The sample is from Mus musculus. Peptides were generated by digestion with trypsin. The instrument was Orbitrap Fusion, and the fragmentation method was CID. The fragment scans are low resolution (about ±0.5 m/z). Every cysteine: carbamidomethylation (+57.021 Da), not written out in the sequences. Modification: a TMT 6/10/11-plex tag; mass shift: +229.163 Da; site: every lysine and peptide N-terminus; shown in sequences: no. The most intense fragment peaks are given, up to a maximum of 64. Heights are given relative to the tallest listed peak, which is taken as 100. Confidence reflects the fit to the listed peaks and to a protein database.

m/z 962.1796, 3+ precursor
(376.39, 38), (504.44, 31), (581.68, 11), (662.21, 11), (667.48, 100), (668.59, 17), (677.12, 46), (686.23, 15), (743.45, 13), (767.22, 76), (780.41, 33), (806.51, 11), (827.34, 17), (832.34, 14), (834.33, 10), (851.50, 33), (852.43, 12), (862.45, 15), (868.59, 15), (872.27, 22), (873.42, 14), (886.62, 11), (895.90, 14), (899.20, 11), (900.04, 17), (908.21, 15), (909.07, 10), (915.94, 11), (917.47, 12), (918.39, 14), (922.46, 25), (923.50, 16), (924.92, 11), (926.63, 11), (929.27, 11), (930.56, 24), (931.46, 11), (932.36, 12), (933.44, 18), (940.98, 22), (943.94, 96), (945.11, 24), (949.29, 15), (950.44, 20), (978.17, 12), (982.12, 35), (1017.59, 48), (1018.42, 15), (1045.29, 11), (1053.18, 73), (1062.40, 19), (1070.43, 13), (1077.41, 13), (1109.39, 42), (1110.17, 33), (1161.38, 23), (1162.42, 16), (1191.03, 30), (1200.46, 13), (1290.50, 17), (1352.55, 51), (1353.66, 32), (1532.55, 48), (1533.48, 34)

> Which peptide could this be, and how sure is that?
* IVGGEFTEVENQPWFAAIYQK, 0.99

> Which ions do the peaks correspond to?
667.48 -> y3, 767.22 -> b12 2+, 1053.18 -> b17 2+, 1352.55 -> y9, 1532.55 -> b12, 1017.59 -> b16 2+, 677.12 -> y9 2+, 1109.39 -> b18 2+, 376.39 -> y1, 982.12 -> b15 2+, 1533.48 -> b12 isotope, 780.41 -> y4, 851.50 -> y5, 1353.66 -> y9 isotope, 504.44 -> y2, 1191.03 -> b19 2+, 922.46 -> y6, 1161.38 -> b9, 1062.40 -> b8, 933.44 -> b7, 1290.50 -> b10, 668.59 -> y3 isotope, 923.50 -> y6 isotope, 1162.42 -> b9 isotope, 862.45 -> y12 2+, 832.34 -> b6, 852.43 -> y5 isotope, 806.51 -> b13-H2O 2+, 834.33 -> y5-NH3

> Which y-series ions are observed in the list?
y1, y2, y3, y4, y5, y6, y9 and y12.

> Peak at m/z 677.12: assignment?
What appears at m/z 677.12 is y9 2+, namely the last 9 residues (PWFAAIYQK), charge 2+.